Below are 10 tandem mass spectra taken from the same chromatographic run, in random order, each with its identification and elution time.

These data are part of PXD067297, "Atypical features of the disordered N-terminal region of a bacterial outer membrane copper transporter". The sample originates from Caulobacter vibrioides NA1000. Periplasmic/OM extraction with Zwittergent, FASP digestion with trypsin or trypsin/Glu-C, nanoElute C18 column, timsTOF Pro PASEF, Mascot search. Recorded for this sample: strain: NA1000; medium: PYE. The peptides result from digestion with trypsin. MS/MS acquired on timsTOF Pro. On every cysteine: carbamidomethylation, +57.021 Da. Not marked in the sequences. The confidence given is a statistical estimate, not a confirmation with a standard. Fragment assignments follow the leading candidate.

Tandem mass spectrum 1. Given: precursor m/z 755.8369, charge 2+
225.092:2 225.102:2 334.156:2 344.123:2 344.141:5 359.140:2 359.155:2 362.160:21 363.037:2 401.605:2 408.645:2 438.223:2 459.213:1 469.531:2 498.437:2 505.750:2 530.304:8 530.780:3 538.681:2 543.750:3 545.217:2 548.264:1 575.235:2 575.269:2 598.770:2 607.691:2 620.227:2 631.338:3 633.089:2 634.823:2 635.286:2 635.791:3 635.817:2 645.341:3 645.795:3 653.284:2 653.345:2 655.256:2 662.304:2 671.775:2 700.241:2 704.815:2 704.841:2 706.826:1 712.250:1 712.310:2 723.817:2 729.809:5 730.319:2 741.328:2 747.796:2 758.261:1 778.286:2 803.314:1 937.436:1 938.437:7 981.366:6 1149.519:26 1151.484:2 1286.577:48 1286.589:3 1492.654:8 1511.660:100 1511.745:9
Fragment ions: y(5) at 530.30, y(6) +D at 645.34, y(8) +YE at 937.44, y(10) +PD at 1149.52, y(10)²⁺ at 575.27, y(11) +H at 1286.58, y(12)²⁺ +H at 712.31, b(2) +SH at 225.10, b(3) +H at 362.16, b(4) +P at 459.21, b(8) at 981.37, y(11)-NH3²⁺ at 635.29, b(3)-H2O at 344.14, a(3) at 334.16, y(11)-NH3²⁺ iso1 at 635.79
Best hit: SHHPDYEDGGQLR
How sure: confident, 99%
Recorded at 12.3 min

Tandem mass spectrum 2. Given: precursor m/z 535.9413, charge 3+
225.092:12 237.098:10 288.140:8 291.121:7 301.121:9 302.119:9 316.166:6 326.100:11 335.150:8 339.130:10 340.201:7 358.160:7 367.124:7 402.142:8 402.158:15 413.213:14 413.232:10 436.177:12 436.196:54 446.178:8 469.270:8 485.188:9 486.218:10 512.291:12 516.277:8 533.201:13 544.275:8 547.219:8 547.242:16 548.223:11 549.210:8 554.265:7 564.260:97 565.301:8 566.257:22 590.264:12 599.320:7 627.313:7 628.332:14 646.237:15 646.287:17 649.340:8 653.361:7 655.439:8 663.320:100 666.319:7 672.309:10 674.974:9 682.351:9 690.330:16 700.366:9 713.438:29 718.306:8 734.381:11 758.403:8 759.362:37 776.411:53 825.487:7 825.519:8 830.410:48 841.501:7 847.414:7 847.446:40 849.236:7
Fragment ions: y(2) +CR at 335.15, y(3) +T at 436.20, y(4) +Q at 564.26, y(5) +V at 663.32, y(6) +L at 776.41, y(7) +A at 847.45, b(5) at 533.20, b(6) +L at 646.29, b(7) +L at 759.36, b(8) +A at 830.41, y(4)-NH3 at 547.22, y(6)-H2O at 758.40
Best hit: MTGQDLLALVQTCR
How sure: confident, 99%
Recorded at 47.9 min

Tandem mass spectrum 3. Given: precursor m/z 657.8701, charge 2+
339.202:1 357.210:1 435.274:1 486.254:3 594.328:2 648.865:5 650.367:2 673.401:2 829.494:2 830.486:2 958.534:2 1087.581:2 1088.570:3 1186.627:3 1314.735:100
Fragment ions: y(5) at 673.40, y(7) +GV at 829.49, y(8) +E at 958.53, y(9) +E at 1087.58, y(10) +V at 1186.63, b(3) +KVE at 357.21, b(4) +E at 486.25, b(3)-H2O at 339.20, p-H2O²⁺ at 648.87, p at 1314.74
Best hit: KVEEGVQELKR
How sure: confident, 99%
Recorded at 13.1 min

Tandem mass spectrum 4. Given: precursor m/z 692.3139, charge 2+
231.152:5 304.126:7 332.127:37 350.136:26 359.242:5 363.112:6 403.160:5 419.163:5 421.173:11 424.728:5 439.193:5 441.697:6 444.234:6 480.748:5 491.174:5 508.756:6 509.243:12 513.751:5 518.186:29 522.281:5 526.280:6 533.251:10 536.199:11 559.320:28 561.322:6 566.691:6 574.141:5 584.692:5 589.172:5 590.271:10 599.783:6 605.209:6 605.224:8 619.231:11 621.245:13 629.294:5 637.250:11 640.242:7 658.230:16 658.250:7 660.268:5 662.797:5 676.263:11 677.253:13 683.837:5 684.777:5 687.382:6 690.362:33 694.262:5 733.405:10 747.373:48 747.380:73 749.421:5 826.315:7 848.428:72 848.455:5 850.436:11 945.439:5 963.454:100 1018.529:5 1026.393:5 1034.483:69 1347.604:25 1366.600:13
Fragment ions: y(3) +IAR at 359.24, y(5) +EA at 559.32, y(6) +M at 690.36, y(7) +G at 747.38, y(8) +T at 848.43, y(9) +D at 963.45, y(10) +A at 1034.48, b(3) +EGY at 350.14, b(4) +A at 421.17, b(5) +D at 536.20, b(6) +T at 637.25, b(7) +G at 694.26, y(9)-H2O at 945.44, y(10)-NH3²⁺ at 509.24, y(11)-H2O²⁺ at 590.27, b(3)-H2O at 332.13, b(4)-H2O at 403.16, b(5)-H2O at 518.19, b(6)-H2O at 619.23, b(7)-H2O at 676.26, int(TGME) at 419.16
Best hit: EGYADTGMEAIAR
How sure: confident, 99%
Recorded at 28.7 min

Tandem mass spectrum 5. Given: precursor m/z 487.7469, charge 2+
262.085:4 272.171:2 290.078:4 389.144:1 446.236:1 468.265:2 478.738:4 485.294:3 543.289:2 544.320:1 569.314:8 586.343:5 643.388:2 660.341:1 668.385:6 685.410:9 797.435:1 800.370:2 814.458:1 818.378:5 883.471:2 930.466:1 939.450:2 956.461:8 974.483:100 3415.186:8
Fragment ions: y(2) +PR at 272.17, y(4) +GR at 485.29, y(5) +T at 586.34, y(6) +V at 685.41, y(7) +E at 814.46, b(2) +CE at 290.08, b(3) +V at 389.14, b(7) at 800.37, y(4)-NH3 at 468.27, y(5)-NH3 at 569.31, y(6)-NH3 at 668.39, y(7)-NH3 at 797.44, a(2) at 262.09, p-H2O²⁺ at 478.74, p at 974.48
Best hit: CEVTGRPR
How sure: confident, 99%
Recorded at 8.5 min

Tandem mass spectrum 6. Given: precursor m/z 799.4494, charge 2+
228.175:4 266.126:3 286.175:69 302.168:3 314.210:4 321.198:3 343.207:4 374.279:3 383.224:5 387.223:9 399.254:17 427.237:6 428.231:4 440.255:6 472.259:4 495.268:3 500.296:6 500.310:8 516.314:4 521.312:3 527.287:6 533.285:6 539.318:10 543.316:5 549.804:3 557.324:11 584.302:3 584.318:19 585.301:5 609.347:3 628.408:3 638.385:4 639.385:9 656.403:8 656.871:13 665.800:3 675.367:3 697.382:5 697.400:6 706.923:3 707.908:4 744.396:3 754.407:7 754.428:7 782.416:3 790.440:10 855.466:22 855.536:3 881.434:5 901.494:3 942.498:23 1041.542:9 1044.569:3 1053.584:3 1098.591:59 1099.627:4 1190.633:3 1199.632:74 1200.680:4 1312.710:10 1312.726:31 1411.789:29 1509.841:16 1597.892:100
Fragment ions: y(5) at 527.29, y(6) +G at 584.32, y(7) +I at 697.40, y(8) +G at 754.43, y(9) +T at 855.47, y(9)²⁺ at 428.23, y(10) +S at 942.50, y(12) +GV at 1098.59, y(12)²⁺ at 549.80, y(13) +T at 1199.63, y(14) +I at 1312.73, y(14)²⁺ at 656.87, y(15) +V at 1411.79, b(3) +SVV at 286.18, b(4) +I at 399.25, b(5) +T at 500.31, b(6) +G at 557.32, b(7) +V at 656.40, b(10) +STG at 901.49, y(3)-NH3 at 302.17, b(6)-H2O at 539.32, b(7)-H2O at 638.39, b(12)-H2O at 1053.58, b(13)-H2O at 1190.63, p-H2O²⁺ at 790.44, p at 1597.89, int(GHA) at 266.13, int(VIT) at 314.21
Best hit: SVVITGVSTGIGHAATK
How sure: confident, 99%
Recorded at 28.4 min

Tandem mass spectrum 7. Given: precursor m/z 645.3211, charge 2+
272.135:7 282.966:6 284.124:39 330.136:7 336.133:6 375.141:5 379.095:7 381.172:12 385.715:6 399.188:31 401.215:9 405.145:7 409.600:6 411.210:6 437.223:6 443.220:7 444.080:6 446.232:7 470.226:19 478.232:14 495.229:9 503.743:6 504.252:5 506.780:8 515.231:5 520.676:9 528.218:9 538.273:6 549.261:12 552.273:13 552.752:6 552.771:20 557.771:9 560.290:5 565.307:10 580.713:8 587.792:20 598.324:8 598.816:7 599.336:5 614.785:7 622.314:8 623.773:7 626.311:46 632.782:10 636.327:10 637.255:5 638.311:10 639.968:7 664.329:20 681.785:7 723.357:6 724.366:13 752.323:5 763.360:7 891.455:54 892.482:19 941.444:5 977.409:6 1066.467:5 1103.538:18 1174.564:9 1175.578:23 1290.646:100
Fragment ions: y(4) at 399.19, y(5) +A at 470.23, y(7) +PP at 664.33, b(6) at 626.31, b(7) +P at 723.36, b(9) +PA at 891.46, b(9)²⁺ at 446.23, b(11) +PD at 1103.54, b(11)²⁺ at 552.27, b(12) +A at 1174.56, b(12)²⁺ at 587.79, y(3)-H2O at 284.12, y(4)-H2O at 381.17, y(6)-H2O at 549.26, b(9)-H2O²⁺ at 437.22, p-H2O²⁺ at 636.33, int(PPAPD) at 478.23
Best hit: KPAEEAPPAPDAP
How sure: confident, 99%
Recorded at 19.5 min

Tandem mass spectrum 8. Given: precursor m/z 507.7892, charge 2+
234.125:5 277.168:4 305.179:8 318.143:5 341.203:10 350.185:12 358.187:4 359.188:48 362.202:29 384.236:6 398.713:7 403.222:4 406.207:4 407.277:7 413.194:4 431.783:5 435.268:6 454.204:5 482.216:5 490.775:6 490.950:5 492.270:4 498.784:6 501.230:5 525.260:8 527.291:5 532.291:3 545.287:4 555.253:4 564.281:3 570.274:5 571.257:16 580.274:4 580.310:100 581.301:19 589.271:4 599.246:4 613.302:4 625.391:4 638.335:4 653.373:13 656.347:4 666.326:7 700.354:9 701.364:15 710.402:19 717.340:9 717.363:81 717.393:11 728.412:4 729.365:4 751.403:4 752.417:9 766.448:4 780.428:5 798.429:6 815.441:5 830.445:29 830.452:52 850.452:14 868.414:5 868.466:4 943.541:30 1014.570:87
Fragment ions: y(3) +SAK at 305.18, y(4) +G at 362.20, y(6) +AF at 580.31, y(7) +H at 717.36, y(7)²⁺ at 359.19, y(8) +L at 830.45, y(9) +L at 943.54, b(4) at 435.27, b(6) +AF at 653.37, b(7) +G at 710.40, b(9) +SA at 868.47, y(7)-NH3 at 700.35, y(7)-H2O²⁺ at 350.19, b(9)-H2O at 850.45, a(4) at 407.28, p-H2O²⁺ at 498.78, p at 1014.57, int(HAFG) at 413.19
Best hit: ALLHAFGSAK
How sure: confident, 99%
Recorded at 24.9 min

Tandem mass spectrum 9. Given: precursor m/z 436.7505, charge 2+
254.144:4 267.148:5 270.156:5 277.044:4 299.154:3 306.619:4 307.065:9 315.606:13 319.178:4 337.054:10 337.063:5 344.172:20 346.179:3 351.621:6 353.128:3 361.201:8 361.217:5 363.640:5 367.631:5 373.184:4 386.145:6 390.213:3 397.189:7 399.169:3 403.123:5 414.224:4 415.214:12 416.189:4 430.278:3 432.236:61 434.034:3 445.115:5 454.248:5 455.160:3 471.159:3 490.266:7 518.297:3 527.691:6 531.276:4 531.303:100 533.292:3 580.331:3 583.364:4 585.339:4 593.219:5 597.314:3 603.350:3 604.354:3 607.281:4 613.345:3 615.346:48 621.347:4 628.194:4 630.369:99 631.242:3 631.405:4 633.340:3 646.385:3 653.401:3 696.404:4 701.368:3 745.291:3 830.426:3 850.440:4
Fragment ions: y(2) +WR at 361.20, y(3) +A at 432.24, y(4) +V at 531.30, y(5) +V at 630.37, y(2)-NH3 at 344.17, y(3)-H2O at 414.22, y(3)-NH3 at 415.21, y(5)-NH3 at 613.35
Best hit: EIVVAWR
How sure: fairly confident, 95%
Recorded at 33.7 min

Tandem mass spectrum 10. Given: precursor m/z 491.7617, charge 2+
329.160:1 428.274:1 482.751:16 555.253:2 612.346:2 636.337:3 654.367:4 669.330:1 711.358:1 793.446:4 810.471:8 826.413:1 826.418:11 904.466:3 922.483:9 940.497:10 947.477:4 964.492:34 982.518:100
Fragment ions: y(3) +RPR at 428.27, y(5) +PE at 654.37, y(6) +R at 810.47, b(3) +GDR at 329.16, b(5) +PE at 555.25, b(6) +R at 711.36, y(6)-NH3 at 793.45, p-H2O²⁺ at 482.75, p at 982.52
Best hit: GDRPERPR
How sure: confident, 99%
Recorded at 0.4 min